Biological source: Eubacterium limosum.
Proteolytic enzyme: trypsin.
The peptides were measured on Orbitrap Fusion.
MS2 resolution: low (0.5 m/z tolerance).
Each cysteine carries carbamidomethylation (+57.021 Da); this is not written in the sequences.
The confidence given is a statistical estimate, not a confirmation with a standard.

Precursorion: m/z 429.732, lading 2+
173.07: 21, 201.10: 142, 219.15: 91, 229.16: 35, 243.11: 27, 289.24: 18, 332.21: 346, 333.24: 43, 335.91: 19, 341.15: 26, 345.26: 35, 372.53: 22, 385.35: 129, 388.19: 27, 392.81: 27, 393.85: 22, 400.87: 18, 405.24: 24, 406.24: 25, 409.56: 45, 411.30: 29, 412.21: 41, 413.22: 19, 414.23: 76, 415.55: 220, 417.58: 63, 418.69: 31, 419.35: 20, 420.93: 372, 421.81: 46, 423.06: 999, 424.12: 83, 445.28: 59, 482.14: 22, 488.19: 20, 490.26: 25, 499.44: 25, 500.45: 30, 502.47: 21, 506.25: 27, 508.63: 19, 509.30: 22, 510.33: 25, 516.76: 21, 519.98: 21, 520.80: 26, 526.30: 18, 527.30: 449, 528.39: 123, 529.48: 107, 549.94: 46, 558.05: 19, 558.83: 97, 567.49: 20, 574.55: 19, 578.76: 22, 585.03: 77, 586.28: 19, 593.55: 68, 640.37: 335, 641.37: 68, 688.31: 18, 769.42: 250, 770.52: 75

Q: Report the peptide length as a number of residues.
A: The peptide is 8 residues long.

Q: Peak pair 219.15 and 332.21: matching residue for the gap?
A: The gap comes to 113.06. The residue that fits is leucine or isoleucine (L/I), residue mass 113.08.

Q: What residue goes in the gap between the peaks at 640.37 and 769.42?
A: Taking the difference yields 129.05, in agreement with glutamate (E), residue mass 129.04.

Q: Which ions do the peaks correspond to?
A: 219.15 y2 +EA; 332.21 y3 +I; 445.28 y4 +I; 414.23 b4; 527.30 b5 +I; 640.37 b6 +I; 769.42 b7 +E; 201.10 y2-H2O; 509.30 b5-H2O; 510.33 b5-NH3; 420.93 precursor-H2O++; 528.39 b5 isotope; 641.37 b6 isotope; 770.52 b7 isotope

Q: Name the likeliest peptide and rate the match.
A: AVNEIIEA
Estimated probability: 0.99
Close rivals: none in contention

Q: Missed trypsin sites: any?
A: No.